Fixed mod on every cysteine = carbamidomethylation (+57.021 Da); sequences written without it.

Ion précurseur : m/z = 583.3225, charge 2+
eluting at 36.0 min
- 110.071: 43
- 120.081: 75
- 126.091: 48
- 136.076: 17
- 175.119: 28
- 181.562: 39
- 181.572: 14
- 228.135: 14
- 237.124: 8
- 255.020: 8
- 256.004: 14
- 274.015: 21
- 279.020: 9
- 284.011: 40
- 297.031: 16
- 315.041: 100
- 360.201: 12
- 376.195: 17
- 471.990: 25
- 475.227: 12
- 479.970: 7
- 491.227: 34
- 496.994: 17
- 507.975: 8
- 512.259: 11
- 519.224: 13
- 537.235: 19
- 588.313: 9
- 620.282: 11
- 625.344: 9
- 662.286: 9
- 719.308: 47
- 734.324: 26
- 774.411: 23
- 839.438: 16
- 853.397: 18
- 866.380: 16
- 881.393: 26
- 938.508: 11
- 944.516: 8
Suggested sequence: INVDVIHAER, almost certain, 99%
Modifications: none | Molecular formula: C50H84N16O16 | Calculated mass: 1164.6251 Da | Precursor mass error: +4.6 ppm | Cleavages seen: 5 of 9 | Protein match: ATP-dependent RNA helicase ROK1 (ROK1, P45818) | Neutral mass: 1164.630 Da | Residues whose order the peaks leave open: I1-N2, D4-V5, H7-E9
Identified fragments: 110.071 is Imm-H | 175.119 is y1 | 228.135 is b2 | 512.259 is y4 | 625.344 is y5 | 774.411 is b7-NH3 | 839.438 is y7 | 938.508 is y8

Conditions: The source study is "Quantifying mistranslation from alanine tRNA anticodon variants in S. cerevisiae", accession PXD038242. Material from Saccharomyces cerevisiae was analysed. Sample conditions: material: cells; medium: medium lacking leucine and uracil. The proteins had been digested by trypsin. Recorded with HCD fragmentation (instrument: Orbitrap Eclipse).